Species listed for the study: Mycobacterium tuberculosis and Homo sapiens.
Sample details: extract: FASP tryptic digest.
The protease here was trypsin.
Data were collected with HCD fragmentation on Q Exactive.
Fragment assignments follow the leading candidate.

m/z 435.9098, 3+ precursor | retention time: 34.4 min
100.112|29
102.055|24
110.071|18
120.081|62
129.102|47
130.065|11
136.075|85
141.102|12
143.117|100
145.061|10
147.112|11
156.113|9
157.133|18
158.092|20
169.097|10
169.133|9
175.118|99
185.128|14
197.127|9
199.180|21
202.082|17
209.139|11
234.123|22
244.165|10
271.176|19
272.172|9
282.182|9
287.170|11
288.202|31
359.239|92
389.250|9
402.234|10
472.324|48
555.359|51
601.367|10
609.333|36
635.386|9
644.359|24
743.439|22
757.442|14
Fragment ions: 175.118 = y1, 288.202 = y2, 359.239 = y3, 472.324 = y4, 601.367 = y5, 158.092 = y1-NH3, 271.176 = y2-NH3, 282.182 = b2-NH3, 141.102 = b2-H2O^2, 143.117 = a1, 157.133 = internal-LA-CO, 185.128 = internal-LA, 102.055 = imm(E), 136.075 = imm(Y)
Candidate peptides:
#1 (cam)-LKYENELALR	0.55
#2 LK(cam)YENELALR	0.10
#3 LKYE(cam)NELALR	0.05
The peaks do not settle the modification site.
Neutral mass: 1304.708 Da